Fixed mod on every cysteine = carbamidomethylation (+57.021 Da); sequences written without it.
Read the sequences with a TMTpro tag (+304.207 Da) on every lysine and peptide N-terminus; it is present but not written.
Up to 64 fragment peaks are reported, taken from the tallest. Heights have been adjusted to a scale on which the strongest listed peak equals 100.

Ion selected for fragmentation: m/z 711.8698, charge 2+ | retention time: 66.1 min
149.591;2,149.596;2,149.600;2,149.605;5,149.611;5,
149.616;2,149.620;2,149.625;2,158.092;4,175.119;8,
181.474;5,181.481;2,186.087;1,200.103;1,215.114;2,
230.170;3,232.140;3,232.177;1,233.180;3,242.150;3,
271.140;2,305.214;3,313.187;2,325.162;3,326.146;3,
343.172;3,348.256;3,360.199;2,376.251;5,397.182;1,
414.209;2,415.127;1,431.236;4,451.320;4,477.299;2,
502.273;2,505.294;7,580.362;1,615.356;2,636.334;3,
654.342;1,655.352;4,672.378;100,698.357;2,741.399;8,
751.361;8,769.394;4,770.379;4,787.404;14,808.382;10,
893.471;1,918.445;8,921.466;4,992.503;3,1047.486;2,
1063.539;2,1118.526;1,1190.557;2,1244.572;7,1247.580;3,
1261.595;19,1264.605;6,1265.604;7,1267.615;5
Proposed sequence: AEMN(+0.98)GLAAQGR
Confidence: 99%
Mods: deamidation on N4
Molecular formula: C52[13C]7H100N16[15N]2O20S
Error: -0.5 ppm
Intensity explained: 66%
Bond coverage: 10 of 10
Source protein: Fructose-bisphosphate aldolase C (Aldoc, P05063)
Peaks accounted for:
672.378 y7
787.404 y8
808.382 b5
751.361 b4
918.445 y9
175.119 y1
505.294 b2
376.251 b1
655.352 y7-NH3
921.466 b6
770.379 y8-NH3
158.092 y1-NH3
431.236 y4
343.172 y3-NH3
305.214 intact tag
992.503 b7
636.334 b3
242.150 internal GLA
232.140 y2
348.256 a1
502.273 y5
1047.486 y10
313.187 internal GLAA
360.199 y3
615.356 y6
1063.539 b8
477.299 a2
414.209 y4-NH3
271.140 internal AAQ
215.114 y2-NH3
186.087 internal QG
200.103 internal AQ
893.471 a6

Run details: Species listed for the study: Homo sapiens and Mus musculus. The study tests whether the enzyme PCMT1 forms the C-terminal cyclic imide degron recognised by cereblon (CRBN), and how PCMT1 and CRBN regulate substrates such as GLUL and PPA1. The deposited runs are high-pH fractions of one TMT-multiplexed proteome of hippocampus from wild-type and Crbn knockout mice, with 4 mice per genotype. The sample: run type: fraction series; material: hippocampus; tmt channels: wild type and Crbn knockout mice (4 each); fraction: 4. Protease: trypsin. Setup: Orbitrap Eclipse, HCD.